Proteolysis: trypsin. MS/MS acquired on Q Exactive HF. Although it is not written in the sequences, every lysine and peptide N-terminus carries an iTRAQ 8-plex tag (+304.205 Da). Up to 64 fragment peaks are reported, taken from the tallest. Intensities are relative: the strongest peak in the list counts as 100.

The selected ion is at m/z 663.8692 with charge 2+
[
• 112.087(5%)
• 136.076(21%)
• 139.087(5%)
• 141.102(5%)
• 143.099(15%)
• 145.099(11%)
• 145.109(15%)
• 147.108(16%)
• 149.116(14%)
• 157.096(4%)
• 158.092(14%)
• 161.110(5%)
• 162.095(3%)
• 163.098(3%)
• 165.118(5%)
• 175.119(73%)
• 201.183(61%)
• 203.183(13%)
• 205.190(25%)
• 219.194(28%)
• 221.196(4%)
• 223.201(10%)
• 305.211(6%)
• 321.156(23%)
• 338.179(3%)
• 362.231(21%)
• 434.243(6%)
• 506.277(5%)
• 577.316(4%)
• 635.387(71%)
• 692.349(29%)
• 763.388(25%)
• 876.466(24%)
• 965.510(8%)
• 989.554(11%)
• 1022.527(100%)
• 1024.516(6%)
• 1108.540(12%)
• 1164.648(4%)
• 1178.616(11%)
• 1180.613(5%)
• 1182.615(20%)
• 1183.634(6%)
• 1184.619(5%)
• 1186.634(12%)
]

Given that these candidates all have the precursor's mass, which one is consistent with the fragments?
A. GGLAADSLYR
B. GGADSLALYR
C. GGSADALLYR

Pick C, GGSADALLYR. Matched b and y ions stand at 6 for A, 8 for B and 10 for C.

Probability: 99%
Marked peaks: 112.087 is Imm-R-NH3 | 136.076 is Imm-Y | 158.092 is y(1)-NH3 | 175.119 is y(1) | 305.211 is cleaved tag | 321.156 is y(2)-NH3 | 338.179 is y(2) | 362.231 is b(1) | 434.243 is y(3)-NH3 | 577.316 is b(4) | 635.387 is y(5) | 692.349 is b(5) | 763.388 is b(6) | 876.466 is b(7) | 965.510 is y(9) | 989.554 is b(8)